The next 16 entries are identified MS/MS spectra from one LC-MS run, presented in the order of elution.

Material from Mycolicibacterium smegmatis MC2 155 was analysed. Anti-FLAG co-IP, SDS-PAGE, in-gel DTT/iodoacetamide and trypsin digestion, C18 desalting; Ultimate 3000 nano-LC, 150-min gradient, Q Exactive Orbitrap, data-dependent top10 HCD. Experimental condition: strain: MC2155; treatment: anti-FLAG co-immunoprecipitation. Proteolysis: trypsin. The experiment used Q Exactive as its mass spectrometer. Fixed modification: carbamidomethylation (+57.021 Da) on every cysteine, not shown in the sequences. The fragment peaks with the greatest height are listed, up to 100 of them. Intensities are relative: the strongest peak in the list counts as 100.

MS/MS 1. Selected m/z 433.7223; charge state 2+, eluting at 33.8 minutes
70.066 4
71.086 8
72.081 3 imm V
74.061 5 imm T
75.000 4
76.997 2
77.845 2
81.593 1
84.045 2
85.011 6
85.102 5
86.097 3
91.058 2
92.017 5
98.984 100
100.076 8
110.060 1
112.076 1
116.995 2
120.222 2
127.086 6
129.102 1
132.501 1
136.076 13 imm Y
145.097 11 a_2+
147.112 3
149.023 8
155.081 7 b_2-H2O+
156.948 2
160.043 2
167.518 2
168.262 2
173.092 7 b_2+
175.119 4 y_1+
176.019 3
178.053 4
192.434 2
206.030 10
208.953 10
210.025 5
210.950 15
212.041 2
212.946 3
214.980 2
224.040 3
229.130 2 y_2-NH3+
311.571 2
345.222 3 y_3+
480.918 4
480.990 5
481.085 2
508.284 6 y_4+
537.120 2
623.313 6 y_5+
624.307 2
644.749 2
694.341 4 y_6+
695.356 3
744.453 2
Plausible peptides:
  ATADYVAR - 0.99
Precursor error: +0.8 ppm | From protein: Tetratricopeptide TPR_4 (MSMEI_3665, I7G3J3) | Precursor neutral mass: 865.430 Da

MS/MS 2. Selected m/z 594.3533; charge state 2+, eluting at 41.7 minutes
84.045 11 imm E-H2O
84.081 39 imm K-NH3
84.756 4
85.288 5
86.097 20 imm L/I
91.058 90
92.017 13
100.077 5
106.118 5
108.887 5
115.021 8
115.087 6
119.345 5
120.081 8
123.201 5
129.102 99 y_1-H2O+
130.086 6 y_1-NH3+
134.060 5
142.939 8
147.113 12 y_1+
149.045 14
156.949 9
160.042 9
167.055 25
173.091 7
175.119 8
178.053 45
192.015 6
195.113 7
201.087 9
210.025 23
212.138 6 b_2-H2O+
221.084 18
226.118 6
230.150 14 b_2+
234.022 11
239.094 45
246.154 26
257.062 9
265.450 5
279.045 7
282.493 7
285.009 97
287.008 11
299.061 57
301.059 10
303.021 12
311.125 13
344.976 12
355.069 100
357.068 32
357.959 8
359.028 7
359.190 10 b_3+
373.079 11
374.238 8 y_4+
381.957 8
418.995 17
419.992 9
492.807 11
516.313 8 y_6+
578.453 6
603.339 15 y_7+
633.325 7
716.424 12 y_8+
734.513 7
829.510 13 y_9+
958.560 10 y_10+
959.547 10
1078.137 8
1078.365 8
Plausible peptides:
  TKELLSAAAGVK - 0.90
Precursor error: -0.1 ppm | From protein: Aspartate-semialdehyde dehydrogenase (asd, A0R5N7) | Precursor neutral mass: 1186.692 Da

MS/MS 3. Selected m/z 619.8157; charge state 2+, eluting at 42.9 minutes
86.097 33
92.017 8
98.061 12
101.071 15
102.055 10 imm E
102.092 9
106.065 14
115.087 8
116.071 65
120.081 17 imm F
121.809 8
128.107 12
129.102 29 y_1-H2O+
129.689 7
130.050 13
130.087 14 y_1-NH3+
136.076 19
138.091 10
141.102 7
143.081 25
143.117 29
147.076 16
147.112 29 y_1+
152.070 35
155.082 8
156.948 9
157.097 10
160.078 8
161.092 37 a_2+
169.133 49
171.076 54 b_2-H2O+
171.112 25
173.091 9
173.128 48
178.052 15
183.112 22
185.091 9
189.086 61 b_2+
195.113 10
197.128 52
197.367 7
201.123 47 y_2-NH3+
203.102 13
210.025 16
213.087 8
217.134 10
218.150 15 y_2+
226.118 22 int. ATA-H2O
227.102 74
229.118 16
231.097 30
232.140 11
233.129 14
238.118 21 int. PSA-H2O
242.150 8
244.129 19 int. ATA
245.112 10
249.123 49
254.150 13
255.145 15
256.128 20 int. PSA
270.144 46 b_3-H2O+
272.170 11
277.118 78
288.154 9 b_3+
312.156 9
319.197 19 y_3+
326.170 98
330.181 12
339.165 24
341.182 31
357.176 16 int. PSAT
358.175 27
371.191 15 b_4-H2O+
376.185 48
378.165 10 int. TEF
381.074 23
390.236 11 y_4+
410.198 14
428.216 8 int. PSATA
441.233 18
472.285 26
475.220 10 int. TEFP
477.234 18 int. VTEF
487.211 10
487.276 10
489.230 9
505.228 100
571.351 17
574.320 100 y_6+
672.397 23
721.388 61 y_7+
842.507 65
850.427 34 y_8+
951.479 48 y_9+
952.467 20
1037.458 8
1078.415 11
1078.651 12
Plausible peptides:
  STVTEFPSATAK - 0.99
Precursor error: -1.8 ppm | From protein: Large ribosomal subunit protein uL22 (rplV, A0QSD6) | Precursor neutral mass: 1237.617 Da

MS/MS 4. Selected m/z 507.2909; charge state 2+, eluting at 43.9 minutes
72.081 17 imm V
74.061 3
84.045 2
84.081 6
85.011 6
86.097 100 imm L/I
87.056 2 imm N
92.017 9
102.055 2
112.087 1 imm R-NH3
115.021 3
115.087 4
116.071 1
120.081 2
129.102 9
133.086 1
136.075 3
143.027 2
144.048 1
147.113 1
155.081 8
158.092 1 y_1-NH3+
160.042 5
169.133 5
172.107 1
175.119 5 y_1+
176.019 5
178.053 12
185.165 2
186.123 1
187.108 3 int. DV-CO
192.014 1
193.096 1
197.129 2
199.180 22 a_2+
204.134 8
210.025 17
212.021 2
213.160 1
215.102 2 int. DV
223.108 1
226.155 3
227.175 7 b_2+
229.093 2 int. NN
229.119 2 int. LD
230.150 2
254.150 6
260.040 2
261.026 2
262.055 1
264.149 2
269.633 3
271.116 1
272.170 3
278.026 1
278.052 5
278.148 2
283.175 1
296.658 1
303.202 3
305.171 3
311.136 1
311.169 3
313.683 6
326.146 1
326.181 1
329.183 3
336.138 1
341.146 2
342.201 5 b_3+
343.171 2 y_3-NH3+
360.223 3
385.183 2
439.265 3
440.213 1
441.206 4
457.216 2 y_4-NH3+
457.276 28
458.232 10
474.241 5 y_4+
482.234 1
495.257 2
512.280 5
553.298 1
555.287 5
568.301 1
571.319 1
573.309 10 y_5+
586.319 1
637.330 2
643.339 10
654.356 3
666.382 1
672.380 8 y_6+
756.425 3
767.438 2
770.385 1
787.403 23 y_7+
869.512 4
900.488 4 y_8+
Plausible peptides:
  ILDVVNNAR - 0.99
Precursor error: +0.7 ppm | Precursor neutral mass: 1012.567 Da

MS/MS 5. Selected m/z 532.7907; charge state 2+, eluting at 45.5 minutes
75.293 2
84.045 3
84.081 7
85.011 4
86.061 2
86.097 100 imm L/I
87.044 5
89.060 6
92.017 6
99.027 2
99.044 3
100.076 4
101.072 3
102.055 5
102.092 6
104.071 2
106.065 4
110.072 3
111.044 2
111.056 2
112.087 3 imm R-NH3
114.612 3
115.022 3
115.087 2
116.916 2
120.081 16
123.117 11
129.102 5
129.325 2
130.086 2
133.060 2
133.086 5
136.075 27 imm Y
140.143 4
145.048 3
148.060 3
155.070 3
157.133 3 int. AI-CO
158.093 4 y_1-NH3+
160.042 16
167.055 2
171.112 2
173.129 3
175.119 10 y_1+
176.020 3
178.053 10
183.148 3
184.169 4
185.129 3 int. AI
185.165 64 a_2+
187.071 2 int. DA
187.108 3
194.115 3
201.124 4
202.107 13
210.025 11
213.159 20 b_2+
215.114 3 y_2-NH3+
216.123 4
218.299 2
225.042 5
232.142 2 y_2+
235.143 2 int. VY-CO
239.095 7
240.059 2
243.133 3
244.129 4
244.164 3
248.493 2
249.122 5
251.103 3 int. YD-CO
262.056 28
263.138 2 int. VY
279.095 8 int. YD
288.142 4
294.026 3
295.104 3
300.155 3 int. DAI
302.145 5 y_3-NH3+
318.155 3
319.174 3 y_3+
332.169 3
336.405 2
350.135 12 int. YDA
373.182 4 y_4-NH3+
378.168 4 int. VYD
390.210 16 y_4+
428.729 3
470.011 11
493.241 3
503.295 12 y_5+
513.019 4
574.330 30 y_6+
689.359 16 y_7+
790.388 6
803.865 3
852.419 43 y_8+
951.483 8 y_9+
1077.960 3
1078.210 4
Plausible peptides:
  IVYDAIASGR - 0.99
Precursor error: +0.6 ppm | From protein: Transcriptional regulator, GntR family protein (MSMEG_4042, A0QZJ0) | Precursor neutral mass: 1063.567 Da

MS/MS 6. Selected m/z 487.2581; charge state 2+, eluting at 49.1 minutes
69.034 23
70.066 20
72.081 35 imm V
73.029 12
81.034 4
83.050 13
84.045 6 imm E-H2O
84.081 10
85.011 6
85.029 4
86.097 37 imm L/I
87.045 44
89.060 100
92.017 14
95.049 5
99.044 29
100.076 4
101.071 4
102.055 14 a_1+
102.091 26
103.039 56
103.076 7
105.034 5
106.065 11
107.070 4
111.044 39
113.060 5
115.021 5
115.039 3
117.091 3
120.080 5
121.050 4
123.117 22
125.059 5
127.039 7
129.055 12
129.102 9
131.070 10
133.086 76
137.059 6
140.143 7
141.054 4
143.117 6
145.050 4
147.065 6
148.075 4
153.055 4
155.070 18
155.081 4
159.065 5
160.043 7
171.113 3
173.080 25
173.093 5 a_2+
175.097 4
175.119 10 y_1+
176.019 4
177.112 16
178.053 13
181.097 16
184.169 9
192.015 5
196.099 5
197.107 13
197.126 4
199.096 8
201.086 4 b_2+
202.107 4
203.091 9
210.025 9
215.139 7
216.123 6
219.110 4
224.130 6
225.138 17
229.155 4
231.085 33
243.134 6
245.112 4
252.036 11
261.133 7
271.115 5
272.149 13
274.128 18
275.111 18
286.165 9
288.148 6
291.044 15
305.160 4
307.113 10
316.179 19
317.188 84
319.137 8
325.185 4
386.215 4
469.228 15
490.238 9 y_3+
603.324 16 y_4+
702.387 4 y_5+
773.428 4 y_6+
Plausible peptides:
  EAAVLWER - 0.90
Precursor error: -1.3 ppm | Precursor neutral mass: 972.502 Da

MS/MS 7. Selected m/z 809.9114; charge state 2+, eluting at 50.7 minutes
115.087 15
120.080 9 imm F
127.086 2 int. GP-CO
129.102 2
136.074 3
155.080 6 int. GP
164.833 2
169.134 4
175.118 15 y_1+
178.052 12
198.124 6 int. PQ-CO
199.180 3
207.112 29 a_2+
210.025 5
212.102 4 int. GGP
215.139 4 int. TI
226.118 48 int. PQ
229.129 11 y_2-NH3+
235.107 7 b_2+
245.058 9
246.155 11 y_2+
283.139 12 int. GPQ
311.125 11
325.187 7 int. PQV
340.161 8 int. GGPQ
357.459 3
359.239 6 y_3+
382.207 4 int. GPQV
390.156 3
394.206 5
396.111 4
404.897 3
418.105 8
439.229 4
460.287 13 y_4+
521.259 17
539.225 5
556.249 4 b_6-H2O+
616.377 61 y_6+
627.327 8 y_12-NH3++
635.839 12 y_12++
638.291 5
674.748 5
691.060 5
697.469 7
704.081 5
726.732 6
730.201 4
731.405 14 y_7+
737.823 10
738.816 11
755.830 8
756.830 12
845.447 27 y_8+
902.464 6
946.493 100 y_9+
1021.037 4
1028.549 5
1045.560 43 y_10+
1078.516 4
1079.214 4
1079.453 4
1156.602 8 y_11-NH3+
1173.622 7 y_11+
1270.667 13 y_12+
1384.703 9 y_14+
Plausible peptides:
  SFGGPQVTNDGVTIAR - 0.99
Precursor error: -1.8 ppm | From protein: Chaperonin GroEL 1 (groEL1, A0QSS4) | Precursor neutral mass: 1617.808 Da

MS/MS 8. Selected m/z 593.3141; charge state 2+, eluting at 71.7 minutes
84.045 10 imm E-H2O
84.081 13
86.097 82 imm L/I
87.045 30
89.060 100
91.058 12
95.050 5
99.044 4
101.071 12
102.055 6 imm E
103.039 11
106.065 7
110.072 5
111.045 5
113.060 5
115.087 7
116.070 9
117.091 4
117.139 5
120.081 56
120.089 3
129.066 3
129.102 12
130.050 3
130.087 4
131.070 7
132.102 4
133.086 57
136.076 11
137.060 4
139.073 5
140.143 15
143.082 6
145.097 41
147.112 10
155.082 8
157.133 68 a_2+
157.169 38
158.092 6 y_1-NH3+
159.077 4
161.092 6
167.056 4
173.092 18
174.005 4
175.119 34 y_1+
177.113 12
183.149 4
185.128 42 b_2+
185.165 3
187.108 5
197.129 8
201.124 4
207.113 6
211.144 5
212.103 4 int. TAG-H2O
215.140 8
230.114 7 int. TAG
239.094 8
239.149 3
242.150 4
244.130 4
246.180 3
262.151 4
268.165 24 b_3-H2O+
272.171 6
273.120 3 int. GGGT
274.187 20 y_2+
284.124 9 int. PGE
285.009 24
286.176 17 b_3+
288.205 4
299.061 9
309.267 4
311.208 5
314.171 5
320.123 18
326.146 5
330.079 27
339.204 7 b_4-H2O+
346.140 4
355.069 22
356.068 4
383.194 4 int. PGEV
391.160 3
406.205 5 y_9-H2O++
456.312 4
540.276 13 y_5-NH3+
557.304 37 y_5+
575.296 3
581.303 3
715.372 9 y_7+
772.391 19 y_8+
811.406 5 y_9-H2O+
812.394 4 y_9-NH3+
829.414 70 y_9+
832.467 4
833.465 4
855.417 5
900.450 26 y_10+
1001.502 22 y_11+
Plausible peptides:
  AITAGGGTPGEVR - 0.99
Precursor error: -1.1 ppm | From protein: Glyoxalase family protein (MSMEG_1417, A0QSB2) | Precursor neutral mass: 1184.614 Da

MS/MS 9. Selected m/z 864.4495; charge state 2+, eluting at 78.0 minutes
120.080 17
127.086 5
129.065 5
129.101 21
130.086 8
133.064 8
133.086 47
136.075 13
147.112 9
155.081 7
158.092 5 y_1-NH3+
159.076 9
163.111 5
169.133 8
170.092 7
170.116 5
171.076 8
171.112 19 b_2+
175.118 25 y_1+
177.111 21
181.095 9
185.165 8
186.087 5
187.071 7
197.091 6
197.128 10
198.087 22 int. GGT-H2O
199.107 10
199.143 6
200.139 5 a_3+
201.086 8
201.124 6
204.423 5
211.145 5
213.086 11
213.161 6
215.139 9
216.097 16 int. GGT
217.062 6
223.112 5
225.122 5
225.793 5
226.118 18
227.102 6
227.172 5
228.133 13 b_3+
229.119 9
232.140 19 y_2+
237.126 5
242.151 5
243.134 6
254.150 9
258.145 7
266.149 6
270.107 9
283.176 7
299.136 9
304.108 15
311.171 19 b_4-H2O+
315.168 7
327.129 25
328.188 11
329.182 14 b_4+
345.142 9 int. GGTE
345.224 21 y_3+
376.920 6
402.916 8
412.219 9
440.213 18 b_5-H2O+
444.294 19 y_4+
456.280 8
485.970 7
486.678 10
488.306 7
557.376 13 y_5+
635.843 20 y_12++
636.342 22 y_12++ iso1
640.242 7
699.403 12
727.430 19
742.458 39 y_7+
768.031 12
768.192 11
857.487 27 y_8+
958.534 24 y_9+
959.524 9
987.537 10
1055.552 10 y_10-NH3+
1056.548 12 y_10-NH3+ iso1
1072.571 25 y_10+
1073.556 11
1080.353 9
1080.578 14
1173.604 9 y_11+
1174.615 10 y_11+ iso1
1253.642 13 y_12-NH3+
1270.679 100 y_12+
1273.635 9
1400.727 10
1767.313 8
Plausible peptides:
  LGGTEPTNTDANLVLGR - 0.99
Precursor error: -0.3 ppm | From protein: 5-oxoprolinase (ATP-hydrolyzing) (MSMEI_3879, I7G417) | Precursor neutral mass: 1726.884 Da

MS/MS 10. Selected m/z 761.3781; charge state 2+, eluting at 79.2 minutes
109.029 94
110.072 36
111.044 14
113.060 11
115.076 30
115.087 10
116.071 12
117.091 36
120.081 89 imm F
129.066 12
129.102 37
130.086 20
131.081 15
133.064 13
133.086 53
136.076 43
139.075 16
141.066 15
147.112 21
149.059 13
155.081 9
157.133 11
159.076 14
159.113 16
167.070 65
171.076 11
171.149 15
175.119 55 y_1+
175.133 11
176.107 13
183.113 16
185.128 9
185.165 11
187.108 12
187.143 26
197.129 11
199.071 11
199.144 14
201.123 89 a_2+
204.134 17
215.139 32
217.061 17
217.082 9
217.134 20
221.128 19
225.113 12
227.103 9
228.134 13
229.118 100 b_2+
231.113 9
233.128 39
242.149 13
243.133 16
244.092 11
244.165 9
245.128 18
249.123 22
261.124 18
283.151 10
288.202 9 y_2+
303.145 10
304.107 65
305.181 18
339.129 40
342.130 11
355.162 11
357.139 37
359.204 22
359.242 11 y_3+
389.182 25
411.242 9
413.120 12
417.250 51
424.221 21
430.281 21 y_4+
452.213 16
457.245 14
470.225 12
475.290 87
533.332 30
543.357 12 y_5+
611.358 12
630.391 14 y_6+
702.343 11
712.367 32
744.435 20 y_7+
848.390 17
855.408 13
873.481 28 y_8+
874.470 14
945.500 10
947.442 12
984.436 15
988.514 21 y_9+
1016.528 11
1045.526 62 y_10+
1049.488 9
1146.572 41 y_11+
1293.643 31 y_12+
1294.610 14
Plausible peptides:
  VEFTGDENSIAALR - 0.99
Precursor error: -3.6 ppm | From protein: Mycothiol-dependent maleylpyruvate isomerase metal-binding domain-containing protein (MSMEG_0703, A0QQC2) | Precursor neutral mass: 1520.742 Da

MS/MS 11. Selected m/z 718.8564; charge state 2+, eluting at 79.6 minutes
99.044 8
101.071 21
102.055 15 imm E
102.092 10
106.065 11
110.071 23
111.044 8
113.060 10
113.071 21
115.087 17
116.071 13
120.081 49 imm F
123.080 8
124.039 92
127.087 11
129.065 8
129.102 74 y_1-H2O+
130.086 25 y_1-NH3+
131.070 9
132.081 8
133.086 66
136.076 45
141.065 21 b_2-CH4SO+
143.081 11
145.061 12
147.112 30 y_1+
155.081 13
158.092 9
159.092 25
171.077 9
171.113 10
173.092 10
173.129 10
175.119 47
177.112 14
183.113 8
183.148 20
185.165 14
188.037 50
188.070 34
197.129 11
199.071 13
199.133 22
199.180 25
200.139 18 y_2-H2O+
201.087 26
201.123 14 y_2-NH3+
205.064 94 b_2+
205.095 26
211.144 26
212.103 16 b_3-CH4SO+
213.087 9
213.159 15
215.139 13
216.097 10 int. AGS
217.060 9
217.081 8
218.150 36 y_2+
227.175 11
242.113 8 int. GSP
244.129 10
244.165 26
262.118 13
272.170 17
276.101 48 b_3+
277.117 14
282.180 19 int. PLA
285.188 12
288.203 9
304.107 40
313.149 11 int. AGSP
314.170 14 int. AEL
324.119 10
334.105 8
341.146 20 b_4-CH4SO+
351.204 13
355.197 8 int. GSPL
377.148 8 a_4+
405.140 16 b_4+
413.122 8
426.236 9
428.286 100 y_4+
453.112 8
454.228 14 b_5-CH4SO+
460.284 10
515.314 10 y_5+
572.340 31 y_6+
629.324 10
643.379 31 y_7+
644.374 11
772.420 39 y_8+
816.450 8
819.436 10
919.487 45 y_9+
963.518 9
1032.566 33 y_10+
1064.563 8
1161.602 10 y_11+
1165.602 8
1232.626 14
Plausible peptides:
  GM(ox)AELFEAGSPLAK - 0.99
Precursor error: -2.4 ppm | From protein: Cell division protein SepF (sepF, A0R008) | Precursor neutral mass: 1435.698 Da

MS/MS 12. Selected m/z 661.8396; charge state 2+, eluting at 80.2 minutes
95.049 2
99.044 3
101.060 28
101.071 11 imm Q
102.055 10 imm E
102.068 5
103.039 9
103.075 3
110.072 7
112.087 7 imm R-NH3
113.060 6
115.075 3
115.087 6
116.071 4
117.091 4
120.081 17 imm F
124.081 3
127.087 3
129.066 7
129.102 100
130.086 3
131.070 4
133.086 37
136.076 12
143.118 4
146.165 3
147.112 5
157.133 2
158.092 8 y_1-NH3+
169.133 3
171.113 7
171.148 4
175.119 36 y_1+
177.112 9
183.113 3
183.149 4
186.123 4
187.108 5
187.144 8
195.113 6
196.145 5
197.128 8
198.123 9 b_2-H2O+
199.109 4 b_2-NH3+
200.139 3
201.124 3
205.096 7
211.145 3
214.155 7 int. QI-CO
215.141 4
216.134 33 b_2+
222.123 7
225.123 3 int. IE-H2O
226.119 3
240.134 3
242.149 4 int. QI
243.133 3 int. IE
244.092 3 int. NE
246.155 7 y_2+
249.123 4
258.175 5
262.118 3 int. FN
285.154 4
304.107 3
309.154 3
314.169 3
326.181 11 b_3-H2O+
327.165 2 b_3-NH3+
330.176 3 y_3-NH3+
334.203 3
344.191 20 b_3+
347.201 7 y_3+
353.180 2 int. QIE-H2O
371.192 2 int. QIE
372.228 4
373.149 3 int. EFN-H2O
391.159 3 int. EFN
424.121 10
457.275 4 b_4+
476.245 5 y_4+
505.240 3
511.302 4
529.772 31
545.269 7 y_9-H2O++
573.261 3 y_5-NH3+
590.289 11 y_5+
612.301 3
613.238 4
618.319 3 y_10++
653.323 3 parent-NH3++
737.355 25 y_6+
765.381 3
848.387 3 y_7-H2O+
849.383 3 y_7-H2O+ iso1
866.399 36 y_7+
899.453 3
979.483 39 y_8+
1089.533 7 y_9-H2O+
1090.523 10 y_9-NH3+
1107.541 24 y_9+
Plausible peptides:
  SKQIEFNETAR - 0.99
Precursor error: +1.5 ppm | From protein: Chaperonin GroEL 1 (groEL1, A0QSS4) | Precursor neutral mass: 1321.665 Da

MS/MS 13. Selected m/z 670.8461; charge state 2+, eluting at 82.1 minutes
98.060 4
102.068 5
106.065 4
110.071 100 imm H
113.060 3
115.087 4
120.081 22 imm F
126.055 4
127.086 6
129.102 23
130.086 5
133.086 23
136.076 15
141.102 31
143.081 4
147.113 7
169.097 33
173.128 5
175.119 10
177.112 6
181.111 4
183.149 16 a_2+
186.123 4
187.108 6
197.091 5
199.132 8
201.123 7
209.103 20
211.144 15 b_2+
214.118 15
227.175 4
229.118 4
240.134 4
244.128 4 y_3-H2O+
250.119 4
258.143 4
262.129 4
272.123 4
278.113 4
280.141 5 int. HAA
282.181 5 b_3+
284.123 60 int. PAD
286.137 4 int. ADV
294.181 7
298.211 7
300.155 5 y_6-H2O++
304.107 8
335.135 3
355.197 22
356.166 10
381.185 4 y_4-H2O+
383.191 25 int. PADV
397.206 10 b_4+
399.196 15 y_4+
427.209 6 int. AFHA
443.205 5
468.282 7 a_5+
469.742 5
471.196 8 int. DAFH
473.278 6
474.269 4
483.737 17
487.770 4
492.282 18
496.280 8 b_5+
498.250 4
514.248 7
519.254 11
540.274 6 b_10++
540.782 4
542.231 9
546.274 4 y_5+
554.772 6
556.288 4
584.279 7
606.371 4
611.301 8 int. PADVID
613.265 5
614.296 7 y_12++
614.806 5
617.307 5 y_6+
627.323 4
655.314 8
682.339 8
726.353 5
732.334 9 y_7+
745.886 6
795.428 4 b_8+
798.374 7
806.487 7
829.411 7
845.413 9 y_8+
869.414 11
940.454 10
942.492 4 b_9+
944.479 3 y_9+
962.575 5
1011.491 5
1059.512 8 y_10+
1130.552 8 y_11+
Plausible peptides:
  IPADVIDAFHAAT - 0.99
Precursor error: +0.3 ppm | From protein: Nucleoid-associated protein Lsr2 (lsr2, I7GA06) | Precursor neutral mass: 1339.678 Da

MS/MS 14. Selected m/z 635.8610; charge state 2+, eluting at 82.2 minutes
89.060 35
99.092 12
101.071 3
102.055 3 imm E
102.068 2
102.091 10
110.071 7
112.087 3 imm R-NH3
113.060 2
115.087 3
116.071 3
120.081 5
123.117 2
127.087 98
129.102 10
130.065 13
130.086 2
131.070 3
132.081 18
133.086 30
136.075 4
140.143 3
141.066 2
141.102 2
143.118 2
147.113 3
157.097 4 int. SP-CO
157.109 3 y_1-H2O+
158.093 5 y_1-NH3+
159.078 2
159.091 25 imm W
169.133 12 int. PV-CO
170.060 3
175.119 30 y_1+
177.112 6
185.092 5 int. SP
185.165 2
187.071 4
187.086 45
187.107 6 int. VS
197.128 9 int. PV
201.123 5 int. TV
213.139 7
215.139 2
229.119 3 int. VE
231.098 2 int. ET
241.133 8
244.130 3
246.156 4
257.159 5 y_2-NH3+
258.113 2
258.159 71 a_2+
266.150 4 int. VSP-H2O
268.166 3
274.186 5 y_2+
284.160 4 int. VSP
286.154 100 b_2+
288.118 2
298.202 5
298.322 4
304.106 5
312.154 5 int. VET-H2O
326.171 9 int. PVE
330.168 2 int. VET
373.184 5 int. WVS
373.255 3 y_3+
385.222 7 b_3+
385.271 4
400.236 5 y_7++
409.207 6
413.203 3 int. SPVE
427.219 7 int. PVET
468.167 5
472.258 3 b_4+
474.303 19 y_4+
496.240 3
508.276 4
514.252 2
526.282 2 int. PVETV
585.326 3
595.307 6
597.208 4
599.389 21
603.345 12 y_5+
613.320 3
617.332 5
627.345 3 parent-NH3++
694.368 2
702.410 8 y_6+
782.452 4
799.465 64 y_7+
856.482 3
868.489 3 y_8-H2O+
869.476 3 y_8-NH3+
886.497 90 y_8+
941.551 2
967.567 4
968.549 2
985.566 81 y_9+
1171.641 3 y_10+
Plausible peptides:
  VWVSPVETVVR - 0.99
Precursor error: -0.5 ppm | From protein: Nitrogen regulatory protein P-II (MSMEG_2426, A0QV28) | Precursor neutral mass: 1269.707 Da

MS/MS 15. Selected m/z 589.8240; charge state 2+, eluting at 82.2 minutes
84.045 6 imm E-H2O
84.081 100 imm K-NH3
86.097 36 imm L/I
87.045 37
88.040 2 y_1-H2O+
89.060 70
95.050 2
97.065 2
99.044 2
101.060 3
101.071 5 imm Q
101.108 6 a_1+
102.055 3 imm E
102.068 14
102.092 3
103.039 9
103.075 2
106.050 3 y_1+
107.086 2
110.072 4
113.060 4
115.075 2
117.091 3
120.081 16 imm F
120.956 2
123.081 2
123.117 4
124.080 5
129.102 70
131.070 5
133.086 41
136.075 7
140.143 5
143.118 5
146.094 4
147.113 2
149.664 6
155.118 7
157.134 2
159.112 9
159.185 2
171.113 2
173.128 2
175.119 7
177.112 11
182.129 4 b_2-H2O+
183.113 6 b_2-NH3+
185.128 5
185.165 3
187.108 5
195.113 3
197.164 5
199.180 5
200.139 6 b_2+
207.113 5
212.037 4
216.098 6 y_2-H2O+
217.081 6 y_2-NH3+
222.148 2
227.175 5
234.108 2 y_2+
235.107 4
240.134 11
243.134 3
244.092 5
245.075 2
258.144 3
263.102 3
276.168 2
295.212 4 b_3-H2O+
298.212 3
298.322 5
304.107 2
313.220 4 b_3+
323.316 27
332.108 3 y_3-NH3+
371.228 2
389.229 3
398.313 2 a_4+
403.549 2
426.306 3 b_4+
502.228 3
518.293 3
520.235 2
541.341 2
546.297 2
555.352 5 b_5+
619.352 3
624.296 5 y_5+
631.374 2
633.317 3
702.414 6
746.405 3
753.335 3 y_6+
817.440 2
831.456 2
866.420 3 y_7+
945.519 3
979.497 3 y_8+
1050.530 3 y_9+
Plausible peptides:
  KALLEKFDQS - 0.98
Precursor error: -0.7 ppm | From protein: Integration host factor (mIHF, A0QWS8) | Precursor neutral mass: 1177.633 Da

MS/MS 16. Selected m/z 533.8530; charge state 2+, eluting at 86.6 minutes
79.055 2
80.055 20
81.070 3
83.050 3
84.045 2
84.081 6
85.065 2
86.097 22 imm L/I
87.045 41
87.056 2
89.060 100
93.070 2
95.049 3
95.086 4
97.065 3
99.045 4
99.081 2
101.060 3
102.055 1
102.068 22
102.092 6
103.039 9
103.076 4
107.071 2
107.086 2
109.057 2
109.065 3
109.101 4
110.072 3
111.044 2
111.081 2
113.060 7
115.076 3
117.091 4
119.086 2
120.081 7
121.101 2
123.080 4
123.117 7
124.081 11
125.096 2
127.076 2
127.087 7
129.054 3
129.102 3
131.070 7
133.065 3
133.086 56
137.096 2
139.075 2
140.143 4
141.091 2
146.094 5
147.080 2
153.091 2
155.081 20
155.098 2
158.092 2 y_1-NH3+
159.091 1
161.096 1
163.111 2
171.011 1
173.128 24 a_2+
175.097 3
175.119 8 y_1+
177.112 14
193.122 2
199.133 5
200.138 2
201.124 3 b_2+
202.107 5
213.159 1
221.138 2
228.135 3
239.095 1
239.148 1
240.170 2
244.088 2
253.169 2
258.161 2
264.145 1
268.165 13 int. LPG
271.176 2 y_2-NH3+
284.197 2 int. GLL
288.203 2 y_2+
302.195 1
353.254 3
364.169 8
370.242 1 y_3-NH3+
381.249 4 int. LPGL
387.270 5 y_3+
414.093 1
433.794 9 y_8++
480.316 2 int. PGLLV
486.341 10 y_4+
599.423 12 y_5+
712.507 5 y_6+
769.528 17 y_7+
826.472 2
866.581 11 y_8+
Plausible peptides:
  SLPGLLVVLR - 0.99
Precursor error: +0.4 ppm | From protein: Transcriptional regulatory protein (MSMEG_4242, A0R031) | Precursor neutral mass: 1065.691 Da